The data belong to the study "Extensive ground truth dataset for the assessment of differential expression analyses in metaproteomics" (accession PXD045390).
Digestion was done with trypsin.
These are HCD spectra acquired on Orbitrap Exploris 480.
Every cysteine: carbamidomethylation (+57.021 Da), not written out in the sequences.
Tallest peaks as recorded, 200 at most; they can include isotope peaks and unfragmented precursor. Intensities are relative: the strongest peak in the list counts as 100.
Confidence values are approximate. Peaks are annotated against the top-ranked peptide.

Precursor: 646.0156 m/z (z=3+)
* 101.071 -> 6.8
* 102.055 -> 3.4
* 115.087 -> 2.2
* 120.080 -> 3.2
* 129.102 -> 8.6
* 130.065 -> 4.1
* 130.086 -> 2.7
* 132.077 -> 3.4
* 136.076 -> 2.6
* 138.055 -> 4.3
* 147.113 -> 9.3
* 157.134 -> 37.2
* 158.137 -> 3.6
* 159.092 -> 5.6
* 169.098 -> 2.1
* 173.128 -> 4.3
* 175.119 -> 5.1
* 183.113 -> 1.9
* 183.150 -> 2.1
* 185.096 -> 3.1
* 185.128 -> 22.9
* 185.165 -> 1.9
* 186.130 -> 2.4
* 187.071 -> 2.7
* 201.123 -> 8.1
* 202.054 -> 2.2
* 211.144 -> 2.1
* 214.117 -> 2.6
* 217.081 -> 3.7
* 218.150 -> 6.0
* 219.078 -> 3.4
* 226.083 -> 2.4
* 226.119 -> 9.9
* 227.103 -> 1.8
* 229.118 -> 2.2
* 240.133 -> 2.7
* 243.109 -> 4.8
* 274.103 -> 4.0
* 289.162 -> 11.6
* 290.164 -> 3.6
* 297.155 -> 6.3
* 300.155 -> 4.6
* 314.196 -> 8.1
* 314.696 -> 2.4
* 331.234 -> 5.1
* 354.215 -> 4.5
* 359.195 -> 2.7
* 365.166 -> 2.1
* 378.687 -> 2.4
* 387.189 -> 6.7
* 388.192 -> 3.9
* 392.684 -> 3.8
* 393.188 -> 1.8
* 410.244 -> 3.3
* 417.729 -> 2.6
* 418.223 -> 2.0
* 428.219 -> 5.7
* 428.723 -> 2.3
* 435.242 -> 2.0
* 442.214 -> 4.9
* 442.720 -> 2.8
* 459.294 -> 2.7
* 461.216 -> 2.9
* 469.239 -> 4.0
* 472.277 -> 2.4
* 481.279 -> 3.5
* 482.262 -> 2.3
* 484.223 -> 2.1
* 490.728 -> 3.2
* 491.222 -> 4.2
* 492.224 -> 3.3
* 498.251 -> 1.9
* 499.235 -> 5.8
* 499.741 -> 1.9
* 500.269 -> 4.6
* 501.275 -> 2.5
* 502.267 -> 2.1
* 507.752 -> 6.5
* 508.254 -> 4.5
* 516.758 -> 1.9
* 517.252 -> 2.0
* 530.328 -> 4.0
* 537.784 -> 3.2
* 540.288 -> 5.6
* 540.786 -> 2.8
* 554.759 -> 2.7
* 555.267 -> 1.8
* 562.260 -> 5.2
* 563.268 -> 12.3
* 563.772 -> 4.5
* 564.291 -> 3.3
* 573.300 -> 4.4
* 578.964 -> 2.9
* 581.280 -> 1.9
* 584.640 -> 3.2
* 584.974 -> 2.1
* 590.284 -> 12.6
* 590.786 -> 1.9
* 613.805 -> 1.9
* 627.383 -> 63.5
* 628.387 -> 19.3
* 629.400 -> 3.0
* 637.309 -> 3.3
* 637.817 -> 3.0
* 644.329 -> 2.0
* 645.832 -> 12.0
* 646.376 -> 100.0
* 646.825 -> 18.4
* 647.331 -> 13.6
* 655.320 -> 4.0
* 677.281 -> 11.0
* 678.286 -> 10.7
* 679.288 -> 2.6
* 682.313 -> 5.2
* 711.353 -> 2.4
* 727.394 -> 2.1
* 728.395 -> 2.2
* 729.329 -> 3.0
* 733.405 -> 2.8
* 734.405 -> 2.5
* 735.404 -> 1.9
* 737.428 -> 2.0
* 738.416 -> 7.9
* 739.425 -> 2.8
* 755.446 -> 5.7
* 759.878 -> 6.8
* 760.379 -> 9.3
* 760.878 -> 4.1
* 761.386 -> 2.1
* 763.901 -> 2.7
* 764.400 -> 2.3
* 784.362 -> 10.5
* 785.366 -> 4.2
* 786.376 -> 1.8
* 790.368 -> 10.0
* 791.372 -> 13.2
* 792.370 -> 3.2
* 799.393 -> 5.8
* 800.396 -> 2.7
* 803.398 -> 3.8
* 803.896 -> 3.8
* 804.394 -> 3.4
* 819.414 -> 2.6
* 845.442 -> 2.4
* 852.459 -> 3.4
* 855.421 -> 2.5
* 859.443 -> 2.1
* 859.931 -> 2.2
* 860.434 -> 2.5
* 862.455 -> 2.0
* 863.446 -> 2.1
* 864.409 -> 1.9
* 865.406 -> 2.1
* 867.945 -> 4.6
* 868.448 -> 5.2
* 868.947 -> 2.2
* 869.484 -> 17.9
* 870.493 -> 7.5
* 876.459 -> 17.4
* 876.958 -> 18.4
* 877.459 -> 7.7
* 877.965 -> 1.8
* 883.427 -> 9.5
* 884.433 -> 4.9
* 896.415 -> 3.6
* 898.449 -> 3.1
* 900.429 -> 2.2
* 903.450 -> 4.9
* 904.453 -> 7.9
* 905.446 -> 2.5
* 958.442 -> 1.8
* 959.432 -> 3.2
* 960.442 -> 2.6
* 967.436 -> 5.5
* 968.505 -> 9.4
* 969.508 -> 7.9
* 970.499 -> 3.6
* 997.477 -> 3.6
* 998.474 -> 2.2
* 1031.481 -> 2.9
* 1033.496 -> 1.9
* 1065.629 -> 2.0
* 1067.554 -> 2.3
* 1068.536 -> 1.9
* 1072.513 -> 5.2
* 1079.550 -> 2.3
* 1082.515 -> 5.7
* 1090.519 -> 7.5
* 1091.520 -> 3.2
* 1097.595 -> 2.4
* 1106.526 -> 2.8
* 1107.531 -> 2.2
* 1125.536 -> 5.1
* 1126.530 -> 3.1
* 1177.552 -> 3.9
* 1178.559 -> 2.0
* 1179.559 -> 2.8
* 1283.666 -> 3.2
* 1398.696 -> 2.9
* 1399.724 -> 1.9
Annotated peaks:
101.071  Imm-Q
102.055  Imm-E
129.102  y1-H2O
130.086  y1-NH3
147.113  y1
157.134  a2
158.137  a2 isotope
159.092  Imm-W
169.098  internal AP
185.128  b2
186.130  b2 isotope
201.123  y2-NH3
214.117  internal VN
218.150  y2
226.119  internal PQ
229.118  internal EV
243.109  internal NQ
297.155  internal APQ
314.196  y6++
314.696  y6++ isotope
331.234  y3
354.215  internal PQK
410.244  b4
435.242  y8++
459.294  y4
469.239  internal PQKD
481.279  internal PAQLA
530.328  y5
540.288  y10-H2O++
540.786  y10-H2O++ isotope
584.640  y15+++
584.974  y15+++ isotope
627.383  y6
628.387  y6 isotope
655.320  b11++
738.416  y7-NH3
739.425  y7-NH3 isotope
755.446  y7
763.901  y13++
764.400  y13++ isotope
784.362  internal PQKDWE
785.366  internal PQKDWE isotope
786.376  internal PQKDWE 2nd isotope
803.398  b14++
803.896  b14++ isotope
804.394  b14++ 2nd isotope
819.414  y14-NH3++
852.459  y8-NH3
859.931  b15++
860.434  b15++ isotope
867.945  y15-NH3++
868.448  y15-NH3++ isotope
868.947  y15-NH3++ 2nd isotope
869.484  y8
870.493  y8 isotope
876.459  y15++
876.958  y15++ isotope
877.459  y15++ 2nd isotope
877.965  y15++ 3rd isotope
903.450  y16-NH3++
1067.554  b9
1097.595  y10
1283.666  y11
1398.696  y12
Match: LAPQKDWEVNQPAQLAK
Estimated probability: 99%
Modified residues: none; Monoisotopic mass: 1935.0214 Da; Explained intensity: 41%; Backbone bonds with an ion: 13 of 16; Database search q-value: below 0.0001; Stretches of unproven order: L1-A2, P3-Q4, E8-V9